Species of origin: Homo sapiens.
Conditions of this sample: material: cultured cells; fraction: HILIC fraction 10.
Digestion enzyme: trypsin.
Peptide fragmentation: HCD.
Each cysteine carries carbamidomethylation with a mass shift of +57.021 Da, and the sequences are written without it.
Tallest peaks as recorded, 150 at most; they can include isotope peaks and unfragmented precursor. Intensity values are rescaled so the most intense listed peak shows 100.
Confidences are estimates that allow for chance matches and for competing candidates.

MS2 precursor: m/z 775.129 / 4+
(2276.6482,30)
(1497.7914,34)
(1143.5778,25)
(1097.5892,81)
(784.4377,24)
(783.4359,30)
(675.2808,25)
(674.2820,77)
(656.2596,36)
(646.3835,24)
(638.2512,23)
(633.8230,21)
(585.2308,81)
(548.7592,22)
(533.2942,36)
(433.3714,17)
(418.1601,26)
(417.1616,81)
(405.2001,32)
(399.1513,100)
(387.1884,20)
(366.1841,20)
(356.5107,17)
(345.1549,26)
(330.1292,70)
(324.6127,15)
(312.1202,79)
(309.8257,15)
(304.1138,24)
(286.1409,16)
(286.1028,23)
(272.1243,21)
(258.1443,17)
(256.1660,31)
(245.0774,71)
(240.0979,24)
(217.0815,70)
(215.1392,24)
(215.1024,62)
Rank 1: [+42.0106]-ATDSWALAVDEQEAAAESLSNLHLKEEK - probable, 90%
Molecular formula: C133H209N35O50; Bonds covered: 10 of 27; Protein's organism: Homo sapiens; Measured neutral mass: 3096.487 Da
Marked peaks:
| m/z | ion |
|---|---|
| 215.10 | b2 |
| 217.08 | internal TD |
| 245.08 | internal DE |
| 256.17 | internal ALA |
| 258.14 | y2-H2O |
| 272.12 | internal EAA |
| 286.10 | internal TDS-H2O |
| 286.14 | internal AVD |
| 304.11 | internal TDS |
| 312.12 | b3-H2O |
| 330.13 | b3 |
| 345.15 | internal SWA |
| 387.19 | y3-H2O |
| 399.15 | b4-H2O |
| 405.20 | y3 |
| 417.16 | b4 |
| 533.29 | y4 |
| 585.23 | b5-H2O |
| 646.38 | y5 |
| 656.26 | b6-H2O |
| 674.28 | b6 |
| 675.28 | b6 iso1 |
| 783.44 | y6 |
| 784.44 | y6 iso1 |
| 1097.59 | y9 |
| 1497.79 | y13 |